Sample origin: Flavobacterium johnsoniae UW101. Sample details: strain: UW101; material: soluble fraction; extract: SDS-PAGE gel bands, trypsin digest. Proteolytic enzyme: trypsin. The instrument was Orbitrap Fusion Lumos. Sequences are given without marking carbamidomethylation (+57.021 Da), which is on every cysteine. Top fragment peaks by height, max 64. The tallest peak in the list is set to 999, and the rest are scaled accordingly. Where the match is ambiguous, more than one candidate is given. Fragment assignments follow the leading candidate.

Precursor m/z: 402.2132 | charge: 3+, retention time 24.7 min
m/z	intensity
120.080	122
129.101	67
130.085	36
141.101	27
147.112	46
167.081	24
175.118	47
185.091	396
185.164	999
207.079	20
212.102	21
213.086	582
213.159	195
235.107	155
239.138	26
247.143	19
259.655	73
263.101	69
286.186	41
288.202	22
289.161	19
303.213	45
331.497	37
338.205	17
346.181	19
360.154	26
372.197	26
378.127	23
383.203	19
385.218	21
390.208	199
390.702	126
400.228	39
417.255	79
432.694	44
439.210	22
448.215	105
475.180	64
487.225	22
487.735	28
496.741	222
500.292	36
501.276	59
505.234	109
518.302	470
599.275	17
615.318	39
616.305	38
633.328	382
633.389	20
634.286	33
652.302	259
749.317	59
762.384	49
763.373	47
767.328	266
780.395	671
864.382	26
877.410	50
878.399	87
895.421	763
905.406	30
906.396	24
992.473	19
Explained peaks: y1 147.112, y2 303.213, y3 417.255, y4 518.302, y4++ 259.655, y5 633.328, y6 780.395, y6++ 390.702, y7 895.421, y7++ 448.215, y8 992.473, y8++ 496.741, y8+++ 331.497, b2 213.159, y1-H2O 129.101, y1-NH3 130.085, y2-NH3 286.186, y3-NH3 400.228, y4-H2O 500.292, y4-NH3 501.276, y5-H2O 615.318, y5-NH3 616.305, y6-H2O 762.384, y6-NH3 763.373, y7-H2O 877.410, y7-NH3 878.399, y7-H2O++ 439.210, y8-H2O++ 487.735, a2 185.164, int(PD-CO) 185.091, int(PD) 213.086, int(DF-CO) 235.107, int(DF) 263.101, int(PDF) 360.154, int(TNR) 372.197, int(DFD) 378.127, int(PDFD) 475.180, int(DTNR) 487.225, imm. F 120.080
Assignment: IVPDFDTNRK 99%
Modifications: none | Chemical formula: C53H85N15O17 | Mass error: -5.8 ppm | Share of listed intensity explained: 82% | Cleavages seen: 8 of 9 | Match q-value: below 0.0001 | Protein match: Ribose-phosphate pyrophosphokinase (Fjoh_0755, A5FLY3) | Residues: 34-43 | Measured neutral mass: 1203.618 Da